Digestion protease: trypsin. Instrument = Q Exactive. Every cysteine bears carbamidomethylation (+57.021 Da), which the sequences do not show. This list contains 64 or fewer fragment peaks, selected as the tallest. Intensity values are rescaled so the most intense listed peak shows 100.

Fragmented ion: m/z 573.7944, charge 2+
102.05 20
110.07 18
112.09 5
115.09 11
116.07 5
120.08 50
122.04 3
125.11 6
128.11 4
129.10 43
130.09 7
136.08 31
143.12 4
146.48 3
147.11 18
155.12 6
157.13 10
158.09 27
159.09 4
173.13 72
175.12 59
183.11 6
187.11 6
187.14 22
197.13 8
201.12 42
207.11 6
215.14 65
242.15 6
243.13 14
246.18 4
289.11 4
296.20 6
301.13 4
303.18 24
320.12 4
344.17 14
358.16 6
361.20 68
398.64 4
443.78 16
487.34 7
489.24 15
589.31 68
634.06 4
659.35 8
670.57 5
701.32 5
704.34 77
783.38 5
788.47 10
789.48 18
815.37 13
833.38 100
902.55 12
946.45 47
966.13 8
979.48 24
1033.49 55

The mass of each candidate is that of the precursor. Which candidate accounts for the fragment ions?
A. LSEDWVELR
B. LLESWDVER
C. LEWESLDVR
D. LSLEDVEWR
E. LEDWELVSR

D fits best.

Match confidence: 0.99
Explained peaks: 102.05 [imm. E], 112.09 [imm. R-NH3], 158.09 [y1-NH3], 159.09 [imm. W], 173.13 [a2], 175.12 [y1], 183.11 [b2-H2O], 201.12 [b2], 215.14 [internal LE-CO], 243.13 [internal LE], 296.20 [b3-H2O], 344.17 [y2-NH3], 361.20 [y2], 589.31 [y4], 704.34 [y5], 815.37 [y6-H2O], 833.38 [y6], 946.45 [y7], 1033.49 [y8]